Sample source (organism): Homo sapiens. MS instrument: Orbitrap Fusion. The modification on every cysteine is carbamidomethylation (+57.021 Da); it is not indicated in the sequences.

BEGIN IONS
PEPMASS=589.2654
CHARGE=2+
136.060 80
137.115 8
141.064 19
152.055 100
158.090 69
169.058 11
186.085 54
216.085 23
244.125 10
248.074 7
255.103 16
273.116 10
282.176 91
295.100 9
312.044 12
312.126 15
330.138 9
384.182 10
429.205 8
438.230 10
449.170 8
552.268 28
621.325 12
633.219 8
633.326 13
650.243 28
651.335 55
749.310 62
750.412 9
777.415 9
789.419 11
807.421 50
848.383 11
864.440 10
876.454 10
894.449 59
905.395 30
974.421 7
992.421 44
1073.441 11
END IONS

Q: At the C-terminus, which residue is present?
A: Arginine (R).

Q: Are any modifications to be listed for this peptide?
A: Affirmative: phosphorylation on S9 and a heavy SILAC label on R11.

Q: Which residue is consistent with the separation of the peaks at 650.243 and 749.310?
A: Gap of 99.067 observed, consistent with residue mass 99.068 for valine (V).

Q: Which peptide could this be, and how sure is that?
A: NASGVVNSS(ph)PR(+10)
Estimated confidence: 95%

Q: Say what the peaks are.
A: 158.090: a2; 169.058: b2-NH3; 186.085: b2; 244.125: int(SGV); 255.103: b3-H2O; 273.116: b3; 282.176: y2; 312.126: b4-H2O; 330.138: b4; 429.205: b5; 438.230: y4-H3PO4; 449.170: y3; 552.268: y5-H3PO4; 633.219: y5-NH3; 650.243: y5; 651.335: y6-H3PO4; 749.310: y6; 750.412: y7-H3PO4; 807.421: y8-H3PO4; 848.383: y7; 894.449: y9-H3PO4; 905.395: y8; 974.421: y9-H2O; 992.421: y9

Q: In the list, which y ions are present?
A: y2, y3, y5, y6, y7, y8 and y9.

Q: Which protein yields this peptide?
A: Macoilin (MACO1, Q8N5G2), residues 324 to 334.

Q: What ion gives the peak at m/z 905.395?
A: m/z 905.395 represents y8, namely the last 8 residues (GVVNSSPR), charge 1+.